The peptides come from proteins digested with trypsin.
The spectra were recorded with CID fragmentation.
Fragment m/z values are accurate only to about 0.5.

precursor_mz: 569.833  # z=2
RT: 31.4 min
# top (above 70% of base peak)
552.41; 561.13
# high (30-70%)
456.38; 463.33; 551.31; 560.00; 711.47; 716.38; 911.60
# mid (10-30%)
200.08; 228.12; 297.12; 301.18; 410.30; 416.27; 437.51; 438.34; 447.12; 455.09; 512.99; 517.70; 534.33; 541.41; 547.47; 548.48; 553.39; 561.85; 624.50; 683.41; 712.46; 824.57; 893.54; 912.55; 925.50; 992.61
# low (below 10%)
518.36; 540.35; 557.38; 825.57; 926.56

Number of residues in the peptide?
It has 10 residues.

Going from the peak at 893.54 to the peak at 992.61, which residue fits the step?
Between the peaks lies a gap of 99.07, matching valine (V), for which the residue mass is 99.07.

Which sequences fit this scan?
NLSISHQIVK
Probability: 99%

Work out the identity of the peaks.
a2 = 200.08, b2 = 228.12, b3-H2O = 297.12, b4-H2O = 410.30, y8 2+ = 456.38, y9 2+ = 512.99, precursor-H2O 2+ = 561.13, y5 = 624.50, y6 = 711.47, y6 iso1 = 712.46, y7 = 824.57, y7 iso1 = 825.57, b8 = 893.54, y8 = 911.60, y8 iso1 = 912.55, b9 = 992.61

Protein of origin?
Multifunctional fusion protein (secD, A0A1M6EX27, Butyrivibrio fibrisolvens), residues 536 to 545.